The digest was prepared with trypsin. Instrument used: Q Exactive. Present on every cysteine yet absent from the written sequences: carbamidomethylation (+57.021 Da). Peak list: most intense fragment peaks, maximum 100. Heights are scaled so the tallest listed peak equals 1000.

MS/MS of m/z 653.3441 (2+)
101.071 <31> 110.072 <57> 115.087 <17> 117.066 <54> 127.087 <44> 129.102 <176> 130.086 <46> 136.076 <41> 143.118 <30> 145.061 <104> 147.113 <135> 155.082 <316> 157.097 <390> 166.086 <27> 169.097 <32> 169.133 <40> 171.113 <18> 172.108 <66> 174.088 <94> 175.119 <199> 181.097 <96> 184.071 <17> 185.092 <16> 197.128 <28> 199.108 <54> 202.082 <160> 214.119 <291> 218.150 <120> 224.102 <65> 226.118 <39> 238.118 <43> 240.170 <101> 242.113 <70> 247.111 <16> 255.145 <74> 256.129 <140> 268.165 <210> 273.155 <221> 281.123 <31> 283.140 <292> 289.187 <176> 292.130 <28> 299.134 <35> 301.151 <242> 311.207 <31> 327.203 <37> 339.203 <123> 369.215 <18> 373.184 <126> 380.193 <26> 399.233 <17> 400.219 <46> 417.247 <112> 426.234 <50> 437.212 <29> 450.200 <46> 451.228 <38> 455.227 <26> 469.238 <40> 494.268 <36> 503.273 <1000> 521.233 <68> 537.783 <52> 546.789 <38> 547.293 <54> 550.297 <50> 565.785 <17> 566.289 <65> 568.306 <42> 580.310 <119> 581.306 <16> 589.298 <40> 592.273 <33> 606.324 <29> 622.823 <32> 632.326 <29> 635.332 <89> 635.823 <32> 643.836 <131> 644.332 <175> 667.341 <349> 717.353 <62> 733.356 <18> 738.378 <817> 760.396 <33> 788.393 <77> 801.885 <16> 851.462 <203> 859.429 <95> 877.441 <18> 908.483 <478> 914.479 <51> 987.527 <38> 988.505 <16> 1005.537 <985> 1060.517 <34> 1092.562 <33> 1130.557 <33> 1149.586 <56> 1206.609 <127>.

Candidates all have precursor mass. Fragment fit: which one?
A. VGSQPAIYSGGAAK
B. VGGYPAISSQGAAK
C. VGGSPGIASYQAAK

C, peptide VGGSPGIASYQAAK.

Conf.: 99%
Peak labels:
Q immonium: 101.071
internal GS-28: 117.066
internal PG-28: 127.087
a2: 129.102
y1-17: 130.086
Y immonium: 136.076
internal GI-28: 143.118
internal GS: 145.061
y1: 147.113
internal PG: 155.082
b2: 157.097
internal GI: 171.113
internal GGS-18: 184.071
internal SP: 185.092
internal GGS: 202.082
b3: 214.119
y2: 218.150
internal GSP-18: 224.102
internal GSP: 242.113
internal PGI: 268.165
a4: 273.155
b4-18: 283.140
y3: 289.187
internal YQ: 292.130
internal GGSP: 299.134
b4: 301.151
internal PGIA: 339.203
b5-18: 380.193
y4-18: 399.233
y4-17: 400.219
y4: 417.247
y8(2+): 426.234
b6-18: 437.212
internal ASYQ: 450.200
b6: 455.227
y10-18(2+): 494.268
y10(2+): 503.273
y11-18(2+): 537.783
y11(2+): 546.789
b7-18: 550.297
y12-18(2+): 566.289
b7: 568.306
y5: 580.310
internal PGIASY: 589.298
precursor-18(2+): 644.332
y6: 667.341
y7: 738.378
y8: 851.462
y9: 908.483
y10-18: 987.527
y10-17: 988.505
y10: 1005.537
y11: 1092.562
y12: 1149.586
y13: 1206.609